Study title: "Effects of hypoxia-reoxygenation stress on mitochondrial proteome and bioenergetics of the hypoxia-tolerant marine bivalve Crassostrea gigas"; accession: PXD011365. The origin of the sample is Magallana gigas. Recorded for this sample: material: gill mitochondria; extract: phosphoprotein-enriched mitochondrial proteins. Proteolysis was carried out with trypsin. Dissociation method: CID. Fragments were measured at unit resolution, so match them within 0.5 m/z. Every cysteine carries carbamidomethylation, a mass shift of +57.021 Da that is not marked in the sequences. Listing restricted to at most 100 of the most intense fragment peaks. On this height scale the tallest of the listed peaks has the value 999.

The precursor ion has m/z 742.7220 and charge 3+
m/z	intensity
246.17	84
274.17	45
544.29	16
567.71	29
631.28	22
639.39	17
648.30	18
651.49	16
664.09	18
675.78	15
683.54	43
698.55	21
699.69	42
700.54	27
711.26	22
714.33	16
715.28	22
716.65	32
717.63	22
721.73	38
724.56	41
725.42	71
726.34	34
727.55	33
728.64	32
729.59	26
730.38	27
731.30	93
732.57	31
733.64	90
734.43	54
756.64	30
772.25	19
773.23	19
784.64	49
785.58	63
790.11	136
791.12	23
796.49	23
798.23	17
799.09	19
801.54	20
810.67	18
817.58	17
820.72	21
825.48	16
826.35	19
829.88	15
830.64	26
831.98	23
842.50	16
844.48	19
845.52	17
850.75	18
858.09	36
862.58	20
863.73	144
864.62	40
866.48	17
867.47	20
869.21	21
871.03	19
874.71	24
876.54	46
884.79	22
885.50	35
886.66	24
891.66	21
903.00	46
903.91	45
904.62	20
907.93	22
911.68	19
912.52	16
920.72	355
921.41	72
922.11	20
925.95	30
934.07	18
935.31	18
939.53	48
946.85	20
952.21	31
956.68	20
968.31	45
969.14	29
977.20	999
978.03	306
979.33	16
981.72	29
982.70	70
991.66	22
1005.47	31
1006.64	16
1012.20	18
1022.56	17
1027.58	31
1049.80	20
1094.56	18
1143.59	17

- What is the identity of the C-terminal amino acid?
  It is lysine (K).

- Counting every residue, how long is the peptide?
  It contains 19 residues.

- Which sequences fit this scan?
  {"CIINFNVYDSDIGKEVIVK": "99%"}

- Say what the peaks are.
  y2 = 246.17; b2 = 274.17; y14 2+ = 790.11; y15 2+ = 863.73; y8 = 885.50; y8 isotope = 886.66; y16 2+ = 920.72; y17 2+ = 977.20

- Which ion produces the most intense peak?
  The peak at m/z 977.20 is y17 2+: the last 17 residues (INFNVYDSDIGKEVIVK), charge 2+.

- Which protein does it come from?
  Integrin beta (A0A8W8MKN3), residues 688 to 706.

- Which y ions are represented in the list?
  y2, y8, y14, y15, y16 and y17.